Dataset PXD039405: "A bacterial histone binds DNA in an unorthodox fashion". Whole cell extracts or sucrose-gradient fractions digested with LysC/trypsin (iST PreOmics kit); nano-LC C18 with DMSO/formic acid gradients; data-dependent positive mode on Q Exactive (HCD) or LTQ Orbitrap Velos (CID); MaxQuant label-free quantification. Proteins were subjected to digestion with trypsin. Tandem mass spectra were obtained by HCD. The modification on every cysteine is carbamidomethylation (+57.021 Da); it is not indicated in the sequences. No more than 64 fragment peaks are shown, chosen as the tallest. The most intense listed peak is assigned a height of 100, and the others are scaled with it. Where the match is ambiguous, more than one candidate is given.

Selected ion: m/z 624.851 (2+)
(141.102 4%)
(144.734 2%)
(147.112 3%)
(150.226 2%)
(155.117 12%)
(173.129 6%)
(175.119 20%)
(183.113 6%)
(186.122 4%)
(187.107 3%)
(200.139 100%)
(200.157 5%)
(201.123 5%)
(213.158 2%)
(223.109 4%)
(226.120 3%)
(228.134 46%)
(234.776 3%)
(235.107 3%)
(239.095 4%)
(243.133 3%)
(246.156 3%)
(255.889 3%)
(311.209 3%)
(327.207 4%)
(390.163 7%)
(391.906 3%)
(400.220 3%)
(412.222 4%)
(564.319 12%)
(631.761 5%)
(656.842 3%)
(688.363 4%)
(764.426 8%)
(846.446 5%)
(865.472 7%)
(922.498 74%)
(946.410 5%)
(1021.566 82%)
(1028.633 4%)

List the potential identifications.
NIVGTSLFLER (prob. 99%)

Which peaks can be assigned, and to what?
internal-SL-CO 173.13
y1 175.12
internal-SL-H2O 183.11
a2 200.14
internal-SL 201.12
internal-IV 213.16
b2 228.13
internal-LE 243.13
b3 327.21
y3-NH3 400.22
y4 564.32
y6 764.43
y7 865.47
y8 922.50
y9 1021.57

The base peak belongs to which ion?
The ion a2 gives the peak at m/z 200.139; it corresponds to the first 2 residues (NI), charge 1+, minus CO.

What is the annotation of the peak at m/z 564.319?
The ion y4 gives the peak at m/z 564.319; it corresponds to the last 4 residues (FLER), charge 1+.

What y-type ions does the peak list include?
y1, y4, y6, y7, y8 and y9.